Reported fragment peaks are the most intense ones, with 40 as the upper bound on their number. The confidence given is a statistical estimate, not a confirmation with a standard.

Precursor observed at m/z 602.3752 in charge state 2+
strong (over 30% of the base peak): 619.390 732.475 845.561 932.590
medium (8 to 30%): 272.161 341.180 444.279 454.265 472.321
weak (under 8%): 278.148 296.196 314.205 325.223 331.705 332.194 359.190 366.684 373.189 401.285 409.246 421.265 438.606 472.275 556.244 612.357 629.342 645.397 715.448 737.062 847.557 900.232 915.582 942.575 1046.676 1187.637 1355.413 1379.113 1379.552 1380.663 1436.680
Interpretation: TGLSLLFALLR - secure, 99%
PTMs: none
Chemical formula: C57H98N14O14
Monoisotopic mass: 1202.7387 Da
Precursor mass error: -2.4 ppm
Intensity explained: 84%
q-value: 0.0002
Taxon: Mus musculus
Observed mass: 1202.736 Da
Ion assignments: 272.161 [b(3)]; 296.196 [LSL-18 internal]; 314.205 [LSL internal]; 332.194 [LFA internal]; 341.180 [b(4)-18]; 359.190 [b(4)]; 401.285 [y(3)]; 444.279 [a(5)]; 454.265 [b(5)-18]; 472.275 [b(5)]; 472.321 [y(4)]; 619.390 [y(5)]; 715.448 [y(6)-17]; 732.475 [y(6)]; 845.561 [y(7)]; 932.590 [y(8)]

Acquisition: Sample origin: Mus musculus. The study examines the role of Lima1 in mouse embryos and pluripotent stem cells, including its control by the naive pluripotency circuit and its function in membrane blebbing and mitochondrial energetics. This proteomics dataset identifies potential Lima1 interactors by proximity-dependent biotinylation followed by enrichment of biotinylated peptides. Sample details: treatment: proximity-dependent biotinylation of Lima1 interactors; extract: anti-biotin antibody enrichment of biotinylated peptides. Peptides were generated by digestion with trypsin. Instrument: timsTOF Pro. Peaks come from MaxQuant's processed lists, in which most multiply charged fragments are given as 1+.